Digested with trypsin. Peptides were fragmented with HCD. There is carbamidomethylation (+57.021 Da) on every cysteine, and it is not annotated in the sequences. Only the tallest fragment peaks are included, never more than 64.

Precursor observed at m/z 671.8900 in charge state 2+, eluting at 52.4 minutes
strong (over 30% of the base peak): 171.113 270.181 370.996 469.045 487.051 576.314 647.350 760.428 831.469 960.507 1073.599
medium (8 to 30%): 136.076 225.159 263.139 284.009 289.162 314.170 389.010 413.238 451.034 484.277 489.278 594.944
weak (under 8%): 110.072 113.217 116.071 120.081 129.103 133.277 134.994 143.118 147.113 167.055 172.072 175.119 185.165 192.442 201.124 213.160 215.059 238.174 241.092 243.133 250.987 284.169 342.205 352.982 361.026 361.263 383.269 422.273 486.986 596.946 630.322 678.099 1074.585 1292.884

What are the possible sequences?
#1 VAVLQ[+0.9840]ALASTVNR (0.99)

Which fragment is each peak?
{"143.12": "a2+", "171.11": "b2+", "175.12": "y1+", "185.17": "int(VL-CO)", "201.12": "int(TV)", "213.16": "int(VL)", "243.13": "int(LQ[+0.9840])", "270.18": "b3+", "289.16": "y2+", "314.17": "int(LQ[+0.9840]A)", "342.21": "int(VLQ[+0.9840])", "383.27": "b4+", "413.24": "int(AVLQ[+0.9840])", "489.28": "y4+", "576.31": "y5+", "630.32": "y6-NH3+", "647.35": "y6+", "760.43": "y7+", "831.47": "y8+", "960.51": "y9+", "1073.60": "y10+"}

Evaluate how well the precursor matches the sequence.
theoretical_mz=671.8881; error=+2.9 ppm.

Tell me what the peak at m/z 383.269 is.
The peak at m/z 383.269 comes from b4+, that is, the first 4 residues (VAVL), charge 1+.

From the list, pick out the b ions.
b2, b3 and b4.

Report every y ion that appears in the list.
y1, y2, y4, y5, y6, y7, y8, y9 and y10.